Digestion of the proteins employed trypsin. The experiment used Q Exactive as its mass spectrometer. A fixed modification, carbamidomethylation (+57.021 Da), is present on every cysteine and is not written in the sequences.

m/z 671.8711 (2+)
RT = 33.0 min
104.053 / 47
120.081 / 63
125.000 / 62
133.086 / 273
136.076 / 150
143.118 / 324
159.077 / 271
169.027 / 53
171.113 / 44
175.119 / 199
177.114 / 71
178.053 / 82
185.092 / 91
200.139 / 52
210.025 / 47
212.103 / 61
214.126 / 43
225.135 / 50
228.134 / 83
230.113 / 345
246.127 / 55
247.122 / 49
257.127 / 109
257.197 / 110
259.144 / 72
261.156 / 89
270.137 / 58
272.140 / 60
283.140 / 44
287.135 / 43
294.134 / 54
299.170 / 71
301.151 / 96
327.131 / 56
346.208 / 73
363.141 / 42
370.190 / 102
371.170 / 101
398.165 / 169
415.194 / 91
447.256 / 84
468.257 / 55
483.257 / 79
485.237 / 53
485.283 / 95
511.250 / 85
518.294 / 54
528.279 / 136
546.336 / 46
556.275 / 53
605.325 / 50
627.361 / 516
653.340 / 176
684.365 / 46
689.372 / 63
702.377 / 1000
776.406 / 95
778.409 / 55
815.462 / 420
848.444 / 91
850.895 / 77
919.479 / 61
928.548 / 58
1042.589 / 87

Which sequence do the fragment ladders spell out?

Since the precursor at m/z 671.8711 has charge 2+, its neutral mass is 1341.728 Da.

Here is the y series, read from the C-terminus and starting from water plus a proton (19.018):
y 346.208: +327.190 = a gap (residues unknown)
y 447.256: +101.048 = T
y 518.294: +71.038 = A
y 605.325: +87.031 = S
y 702.377: +97.052 = P
y 815.462: +113.085 = L/I
y 928.548: +113.086 = L/I
y 1042.589: +114.041 = N
Delta mass, final y ion to intact peptide (MH+): 300.15 = a gap (residues unknown)

The b ions, taken from the N-terminus, build up from a proton (1.007):
b2 159.077: +158.070 = a gap, perhaps A + S, or G + T
b3 230.113: +71.036 = A
b4 301.151: +71.038 = A
b5 415.194: +114.043 = N
b6 528.279: +113.085 = L/I

That gives [158.070]AANLLPSAT[327.190]; these steps do not settle the rest. Each L may be isoleucine.

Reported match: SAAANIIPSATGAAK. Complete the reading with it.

Gap 158.070 -> SA (158.069)
Gap 327.190 -> GAAK (327.191)
Total: 1341.725 Da calculated, 1341.728 Da from the precursor.

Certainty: 99%
Assigned peaks: y4 (346.208); y5 (447.256); y6 (518.294); y7 (605.325); y8 (702.377); y9 (815.462); y10 (928.548); y11 (1042.589); b2 (159.077); b3 (230.113); b4 (301.151); b5 (415.194); b6 (528.279); y2-H2O (200.139); y8-H2O (684.365); b3-H2O (212.103); b4-H2O (283.140); b5-NH3 (398.165); b6-NH3 (511.250); internal PS (185.092); internal NI (228.134); internal AAN (257.127); internal ANI (299.170); internal PSATGA (485.237)